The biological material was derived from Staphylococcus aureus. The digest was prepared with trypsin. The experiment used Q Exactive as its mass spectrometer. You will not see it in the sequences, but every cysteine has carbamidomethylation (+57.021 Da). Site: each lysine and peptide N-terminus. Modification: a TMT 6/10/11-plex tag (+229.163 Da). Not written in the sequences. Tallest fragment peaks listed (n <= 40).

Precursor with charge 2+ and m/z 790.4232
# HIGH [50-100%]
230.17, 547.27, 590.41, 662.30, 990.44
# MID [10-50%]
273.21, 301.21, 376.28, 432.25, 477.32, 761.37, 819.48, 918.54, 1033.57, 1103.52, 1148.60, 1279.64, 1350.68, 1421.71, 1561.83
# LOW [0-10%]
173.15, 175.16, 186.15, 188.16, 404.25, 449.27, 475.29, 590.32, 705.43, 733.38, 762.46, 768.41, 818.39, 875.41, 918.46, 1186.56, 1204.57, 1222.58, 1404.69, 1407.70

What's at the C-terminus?
K, lysine.

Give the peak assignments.
376.28 [y1], 477.32 [y2], 590.41 [y3], 705.43 [y4], 762.46 [y5], 819.48 [y6], 918.54 [y7], 1033.57 [y8], 1148.60 [y9], 1279.64 [y10], 301.21 [b1], 432.25 [b2], 547.27 [b3], 662.30 [b4], 761.37 [b5], 818.39 [b6], 875.41 [b7], 990.44 [b8], 1103.52 [b9], 1204.57 [b10], 1186.56 [b10-H2O], 273.21 [a1], 404.25 [a2], 733.38 [a5], 230.17 [tag ion]

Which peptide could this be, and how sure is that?
1. AMDDVGGDITK - 0.99

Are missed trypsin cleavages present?
No missed sites.

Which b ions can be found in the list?
b1, b2, b3, b4, b5, b6, b7, b8, b9 and b10.

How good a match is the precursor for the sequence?
Theory gives m/z 790.4237; the error is then -0.7 ppm.

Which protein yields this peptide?
Aconitate hydratase A (acnA, P63433), residues 106 to 116.